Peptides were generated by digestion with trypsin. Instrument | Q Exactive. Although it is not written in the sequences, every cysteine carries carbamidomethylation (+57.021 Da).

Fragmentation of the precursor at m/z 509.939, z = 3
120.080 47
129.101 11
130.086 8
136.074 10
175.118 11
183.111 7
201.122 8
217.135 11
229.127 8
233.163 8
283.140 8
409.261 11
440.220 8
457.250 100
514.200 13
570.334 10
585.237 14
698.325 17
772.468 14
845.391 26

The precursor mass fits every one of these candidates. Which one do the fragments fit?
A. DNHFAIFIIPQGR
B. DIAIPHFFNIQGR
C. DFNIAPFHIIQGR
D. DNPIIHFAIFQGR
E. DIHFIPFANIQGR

A, namely DNHFAIFIIPQGR. Series b and y, matched ions: 8 for A, 1 for B, 1 for C, 2 for D and 1 for E.

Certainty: almost certain
Identified fragments:
175.118 y1
457.250 y4
229.127 y4 2+
570.334 y5
514.200 b4
585.237 b5
698.325 b6
845.391 b7
440.220 y4-NH3
283.140 internal-PQG
120.080 immonium F